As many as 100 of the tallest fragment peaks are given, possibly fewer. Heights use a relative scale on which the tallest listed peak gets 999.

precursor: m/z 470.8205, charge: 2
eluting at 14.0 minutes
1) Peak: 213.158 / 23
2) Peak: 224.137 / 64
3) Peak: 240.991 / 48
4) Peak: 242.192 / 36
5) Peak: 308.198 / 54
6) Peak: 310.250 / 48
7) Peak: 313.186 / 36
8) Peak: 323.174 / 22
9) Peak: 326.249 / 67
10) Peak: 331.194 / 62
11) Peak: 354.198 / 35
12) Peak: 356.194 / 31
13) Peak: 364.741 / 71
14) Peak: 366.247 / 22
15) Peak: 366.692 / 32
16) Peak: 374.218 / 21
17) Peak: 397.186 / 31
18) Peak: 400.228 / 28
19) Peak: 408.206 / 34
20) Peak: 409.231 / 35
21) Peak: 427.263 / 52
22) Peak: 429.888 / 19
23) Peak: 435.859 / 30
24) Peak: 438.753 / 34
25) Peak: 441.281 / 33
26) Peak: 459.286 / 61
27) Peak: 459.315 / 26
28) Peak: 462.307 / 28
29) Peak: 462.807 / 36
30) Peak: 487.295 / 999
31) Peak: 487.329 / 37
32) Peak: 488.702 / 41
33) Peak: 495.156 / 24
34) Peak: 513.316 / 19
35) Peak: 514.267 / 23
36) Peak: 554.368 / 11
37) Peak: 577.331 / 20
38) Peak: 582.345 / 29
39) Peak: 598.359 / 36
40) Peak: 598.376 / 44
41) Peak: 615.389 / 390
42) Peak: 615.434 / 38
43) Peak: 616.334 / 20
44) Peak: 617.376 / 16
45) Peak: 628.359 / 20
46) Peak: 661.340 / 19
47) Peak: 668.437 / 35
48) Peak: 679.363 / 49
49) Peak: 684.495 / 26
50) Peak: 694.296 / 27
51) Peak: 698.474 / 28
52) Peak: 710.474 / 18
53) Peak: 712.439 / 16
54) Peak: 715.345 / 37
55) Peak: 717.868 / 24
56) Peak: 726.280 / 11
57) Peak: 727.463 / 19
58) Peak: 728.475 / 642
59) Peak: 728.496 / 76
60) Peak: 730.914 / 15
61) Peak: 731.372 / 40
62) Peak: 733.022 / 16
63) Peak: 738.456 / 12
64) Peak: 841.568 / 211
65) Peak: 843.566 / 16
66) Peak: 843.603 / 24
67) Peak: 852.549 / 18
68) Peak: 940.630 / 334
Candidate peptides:
1) VILKPSKR [95%]
PTMs: none; Calculated monoisotopic mass: 939.6229 Da; Precursor error: +3.7 ppm; Cleavages seen: 4 of 7; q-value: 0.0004; Residues whose order the peaks leave open: P5-R8
Explained peaks:
y4	487.295
y5	615.389
y5 2+	308.198
y6	728.475
y6 2+	364.741
y7	841.568
b2	213.158
y5-NH3	598.359
y6-H2O	710.474
precursor-NH3 2+	462.307
precursor	940.630
internal KPS	313.186
internal KPSK	441.281

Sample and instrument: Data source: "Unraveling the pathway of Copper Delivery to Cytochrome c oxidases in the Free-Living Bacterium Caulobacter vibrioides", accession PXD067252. The biological material was derived from Caulobacter vibrioides NA1000. Sample conditions: strain: NA1000; material: whole cells. Digestion was done with trypsin. Data acquired on timsTOF Pro.